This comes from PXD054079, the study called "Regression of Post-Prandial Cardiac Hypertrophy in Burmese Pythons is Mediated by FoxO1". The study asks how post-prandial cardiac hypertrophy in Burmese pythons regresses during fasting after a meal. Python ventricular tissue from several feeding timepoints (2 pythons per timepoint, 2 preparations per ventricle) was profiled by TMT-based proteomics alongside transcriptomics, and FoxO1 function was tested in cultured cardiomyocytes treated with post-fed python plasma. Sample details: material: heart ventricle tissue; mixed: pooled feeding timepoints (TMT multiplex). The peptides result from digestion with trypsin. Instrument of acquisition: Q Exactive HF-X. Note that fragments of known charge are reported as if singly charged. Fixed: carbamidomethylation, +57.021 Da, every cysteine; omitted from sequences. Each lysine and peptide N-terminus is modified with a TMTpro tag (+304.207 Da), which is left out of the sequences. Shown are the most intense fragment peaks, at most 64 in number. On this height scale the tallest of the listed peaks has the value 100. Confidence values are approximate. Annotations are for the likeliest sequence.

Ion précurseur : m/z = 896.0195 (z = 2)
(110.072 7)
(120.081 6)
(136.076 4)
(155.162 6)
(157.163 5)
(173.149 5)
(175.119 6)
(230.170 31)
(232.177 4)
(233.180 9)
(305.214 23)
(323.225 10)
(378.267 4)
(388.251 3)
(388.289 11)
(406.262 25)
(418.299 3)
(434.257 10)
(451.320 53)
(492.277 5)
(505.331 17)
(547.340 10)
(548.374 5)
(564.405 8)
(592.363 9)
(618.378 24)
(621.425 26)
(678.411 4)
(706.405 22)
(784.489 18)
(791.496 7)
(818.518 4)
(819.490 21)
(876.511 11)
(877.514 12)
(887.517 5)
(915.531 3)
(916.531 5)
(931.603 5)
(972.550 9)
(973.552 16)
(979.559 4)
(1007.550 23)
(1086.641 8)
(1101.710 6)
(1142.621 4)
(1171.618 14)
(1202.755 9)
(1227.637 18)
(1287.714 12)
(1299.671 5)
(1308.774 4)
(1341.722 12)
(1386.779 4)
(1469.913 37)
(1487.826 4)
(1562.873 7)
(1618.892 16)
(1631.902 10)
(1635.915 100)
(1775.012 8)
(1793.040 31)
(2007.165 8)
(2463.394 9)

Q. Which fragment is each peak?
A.
136.08  Imm-Y
305.21  tag ion
378.27  a1+
406.26  b1+
451.32  y1+
505.33  b2+
564.41  y2+
592.36  b3+
621.43  y3+
678.41  a4+
706.41  b4+
784.49  y4+
791.50  a5+
819.49  b5+
876.51  b6+
915.53  y5+
972.55  y6+
979.56  a7+
1007.55  b7+
1227.64  b9+

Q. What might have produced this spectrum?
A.
- TVSNLGMYGIK, probability 0.99